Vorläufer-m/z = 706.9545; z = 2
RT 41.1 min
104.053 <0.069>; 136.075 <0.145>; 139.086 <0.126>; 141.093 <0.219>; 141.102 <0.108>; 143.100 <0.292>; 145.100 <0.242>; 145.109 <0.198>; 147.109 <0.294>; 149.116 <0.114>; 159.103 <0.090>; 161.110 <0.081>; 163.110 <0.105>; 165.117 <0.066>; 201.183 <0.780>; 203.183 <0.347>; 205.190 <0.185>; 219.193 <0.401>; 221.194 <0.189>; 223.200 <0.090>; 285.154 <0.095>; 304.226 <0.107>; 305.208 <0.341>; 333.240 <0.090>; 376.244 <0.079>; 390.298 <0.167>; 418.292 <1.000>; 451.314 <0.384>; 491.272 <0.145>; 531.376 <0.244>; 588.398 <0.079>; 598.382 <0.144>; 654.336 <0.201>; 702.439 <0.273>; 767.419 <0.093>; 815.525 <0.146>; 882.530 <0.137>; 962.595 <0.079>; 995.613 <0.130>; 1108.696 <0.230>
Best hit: [iTRAQ8plex]-LIGNLFK[iTRAQ8plex]
Assignment confidence: 0.99
PTMs: an iTRAQ 8-plex tag on the N-terminus and an iTRAQ 8-plex tag on K7; Elemental formula: C53[13C]14H113N15[15N]2O15; Calculated mass: 1411.9012 Da; Precursor error: -4.8 ppm; Intensity explained: 39%; Backbone bonds with an ion: 6 of 6; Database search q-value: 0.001; Residues the ladder does not order: none
Fragment assignments:
418.29,b(1)
451.31,y(1)
305.21,tag ion
702.44,b(4)
531.38,b(2)
390.30,a(1)
815.53,b(5)
598.38,y(2)
882.53,y(5)
995.61,y(6)
285.15,IGN internal
962.60,b(6)
588.40,b(3)

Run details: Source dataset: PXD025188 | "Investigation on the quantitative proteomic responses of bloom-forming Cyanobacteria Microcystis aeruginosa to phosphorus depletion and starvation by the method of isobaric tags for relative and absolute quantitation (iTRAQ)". This one is from Microcystis aeruginosa. Experimental condition: strain: FACHB-905; material: cells; medium: BG-11 with varied phosphorus; time: 7 days; mixed conditions: phosphorus 5.4 mg/L (2 replicates), 0.054 mg/L (3 replicates), 0 mg/L (3 replicates); fraction: SCX fraction 7. Proteins were proteolysed with trypsin. How were the spectra acquired? On Q Exactive HF, using HCD.